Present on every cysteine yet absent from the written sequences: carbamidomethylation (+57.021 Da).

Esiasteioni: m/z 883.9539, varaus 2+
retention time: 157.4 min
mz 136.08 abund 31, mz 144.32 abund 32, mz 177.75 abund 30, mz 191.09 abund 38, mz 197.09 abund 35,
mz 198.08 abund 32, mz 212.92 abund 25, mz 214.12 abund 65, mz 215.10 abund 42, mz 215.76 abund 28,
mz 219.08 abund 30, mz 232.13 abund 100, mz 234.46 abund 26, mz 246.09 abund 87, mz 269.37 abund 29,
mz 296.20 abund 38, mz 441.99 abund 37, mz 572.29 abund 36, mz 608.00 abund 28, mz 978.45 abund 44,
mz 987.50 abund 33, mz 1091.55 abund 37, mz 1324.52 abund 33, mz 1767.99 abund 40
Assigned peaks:
y2 232.13
b2 214.12
b5 572.29
b8 978.45
b9 1091.55
y2-NH3 215.10
b2-NH3 197.09
Candidate: VNMNIMQFLLLSMNV [probable]
Molecular formula: C78H131N19O21S3 | Calculated mass: 1765.8929 Da | Matched intensity: 38% | Neutral mass: 1765.893 Da

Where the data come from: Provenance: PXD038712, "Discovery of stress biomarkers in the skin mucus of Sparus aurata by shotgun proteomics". The sample derives from Sparus aurata. Sample conditions: material: skin mucus; treatment: hypoxia. Protein digestion was performed with trypsin. Recorded on Q Exactive.